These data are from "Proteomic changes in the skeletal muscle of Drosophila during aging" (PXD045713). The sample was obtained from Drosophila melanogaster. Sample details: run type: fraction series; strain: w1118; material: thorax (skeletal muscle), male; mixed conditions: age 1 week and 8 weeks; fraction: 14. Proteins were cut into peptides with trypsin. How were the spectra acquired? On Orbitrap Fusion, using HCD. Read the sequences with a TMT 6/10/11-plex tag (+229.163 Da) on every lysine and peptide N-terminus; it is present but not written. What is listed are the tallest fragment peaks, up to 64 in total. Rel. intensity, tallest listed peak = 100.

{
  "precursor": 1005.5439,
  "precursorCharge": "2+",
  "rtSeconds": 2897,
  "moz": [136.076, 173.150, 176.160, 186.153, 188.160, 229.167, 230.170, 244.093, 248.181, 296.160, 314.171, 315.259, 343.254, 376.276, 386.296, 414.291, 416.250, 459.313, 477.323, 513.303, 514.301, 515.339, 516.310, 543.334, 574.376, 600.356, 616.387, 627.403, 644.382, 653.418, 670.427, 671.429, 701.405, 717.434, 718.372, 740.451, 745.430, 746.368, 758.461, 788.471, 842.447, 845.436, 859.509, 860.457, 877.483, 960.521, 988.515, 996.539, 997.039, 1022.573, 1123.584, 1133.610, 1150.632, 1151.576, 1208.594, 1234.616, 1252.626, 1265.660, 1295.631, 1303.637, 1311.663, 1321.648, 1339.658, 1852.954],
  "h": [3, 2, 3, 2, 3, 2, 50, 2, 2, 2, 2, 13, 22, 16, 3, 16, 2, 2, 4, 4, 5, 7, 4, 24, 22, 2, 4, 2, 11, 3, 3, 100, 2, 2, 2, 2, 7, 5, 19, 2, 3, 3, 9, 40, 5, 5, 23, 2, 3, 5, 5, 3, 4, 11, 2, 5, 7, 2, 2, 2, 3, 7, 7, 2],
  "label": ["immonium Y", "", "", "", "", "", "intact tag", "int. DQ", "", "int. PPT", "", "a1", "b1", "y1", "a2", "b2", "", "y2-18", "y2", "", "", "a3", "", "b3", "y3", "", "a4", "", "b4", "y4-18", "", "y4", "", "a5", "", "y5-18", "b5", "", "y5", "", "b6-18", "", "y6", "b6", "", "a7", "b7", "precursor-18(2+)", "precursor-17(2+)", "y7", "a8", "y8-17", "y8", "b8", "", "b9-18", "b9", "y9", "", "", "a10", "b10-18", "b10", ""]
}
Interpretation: LAETTDQYTSPPTK (0.99)
Formula: C83[13C]8H146N18[15N]2O30; Calculated monoisotopic mass: 2009.0723 Da; Mass error: +0.5 ppm; Explained intensity: 88%; Backbone bonds with an ion: 13 of 13; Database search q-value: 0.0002; Protein: RH49330p (Sccpdh2, Q9VG81); Position in protein: 347-360; Organism: Drosophila melanogaster; Observed mass: 2009.073 Da